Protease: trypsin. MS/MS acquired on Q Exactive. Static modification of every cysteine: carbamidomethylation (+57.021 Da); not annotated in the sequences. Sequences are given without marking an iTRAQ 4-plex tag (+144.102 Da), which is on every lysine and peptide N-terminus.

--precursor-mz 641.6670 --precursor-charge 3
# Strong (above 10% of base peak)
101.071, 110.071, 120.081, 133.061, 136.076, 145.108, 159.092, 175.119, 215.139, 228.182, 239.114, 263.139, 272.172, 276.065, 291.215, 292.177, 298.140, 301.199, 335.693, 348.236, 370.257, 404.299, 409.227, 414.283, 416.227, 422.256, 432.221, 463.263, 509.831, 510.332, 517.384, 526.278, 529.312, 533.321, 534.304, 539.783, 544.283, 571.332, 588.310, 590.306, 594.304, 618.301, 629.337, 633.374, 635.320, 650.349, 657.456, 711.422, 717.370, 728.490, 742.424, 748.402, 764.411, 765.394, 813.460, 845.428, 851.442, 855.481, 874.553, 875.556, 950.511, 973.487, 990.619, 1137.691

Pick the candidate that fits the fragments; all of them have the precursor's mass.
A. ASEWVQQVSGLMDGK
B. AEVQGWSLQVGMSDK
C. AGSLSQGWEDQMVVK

ASEWVQQVSGLMDGK, candidate A.

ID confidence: 0.99
Fragment annotation: {"101.071": "imm. Q", "145.108": "whole tag", "159.092": "imm. W", "291.215": "y1", "348.236": "y2", "432.221": "b3", "463.263": "y3", "539.783": "y9 2+", "590.306": "a4", "594.304": "y4", "618.301": "b4", "717.370": "b5", "764.411": "y6", "845.428": "b6", "851.442": "y7", "950.511": "y8", "973.487": "b7"}